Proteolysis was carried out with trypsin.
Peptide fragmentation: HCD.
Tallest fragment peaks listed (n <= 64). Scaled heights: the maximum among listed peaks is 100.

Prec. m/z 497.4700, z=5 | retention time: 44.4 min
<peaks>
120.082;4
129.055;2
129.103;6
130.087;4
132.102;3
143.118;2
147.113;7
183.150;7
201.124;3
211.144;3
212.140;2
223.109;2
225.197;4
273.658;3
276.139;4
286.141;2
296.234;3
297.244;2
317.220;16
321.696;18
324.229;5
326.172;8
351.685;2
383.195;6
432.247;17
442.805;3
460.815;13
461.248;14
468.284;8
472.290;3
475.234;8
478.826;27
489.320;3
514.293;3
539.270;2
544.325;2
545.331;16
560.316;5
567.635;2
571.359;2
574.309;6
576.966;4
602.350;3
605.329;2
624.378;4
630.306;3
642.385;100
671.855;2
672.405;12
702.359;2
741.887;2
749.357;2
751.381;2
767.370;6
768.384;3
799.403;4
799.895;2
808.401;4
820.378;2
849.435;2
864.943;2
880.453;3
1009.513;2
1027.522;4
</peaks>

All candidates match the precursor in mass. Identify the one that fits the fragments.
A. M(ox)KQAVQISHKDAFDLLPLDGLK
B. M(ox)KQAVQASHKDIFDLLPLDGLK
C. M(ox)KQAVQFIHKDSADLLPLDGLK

M(ox)KQAVQFIHKDSADLLPLDGLK, option C. Ion types: b and y; matched: 15 for A, 15 for B and 17 for C.

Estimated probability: 0.90
Peak assignments: 147.113 (y1), 317.220 (y3), 432.247 (y4), 545.331 (y5), 642.385 (y6), 321.696 (y6^2), 276.139 (b2), 475.234 (b4), 574.309 (b5), 702.359 (b6), 351.685 (b6^2), 849.435 (b7), 671.855 (b11^2), 808.401 (b14^2), 539.270 (b14^3), 864.943 (b15^2), 576.966 (b15^3), 129.103 (y1-H2O), 130.087 (y1-NH3), 624.378 (y6-H2O), 212.140 (b2-CH4SO), 605.329 (b10-H2O^2), 741.887 (b13-H2O^2), 799.403 (b14-H2O^2), 799.895 (b14-NH3^2), 183.150 (internal-LP-CO), 211.144 (internal-LP), 286.141 (internal-LDG), 324.229 (internal-LLP), 326.172 (internal-PLD), 383.195 (internal-PLDG), 120.082 (immonium F)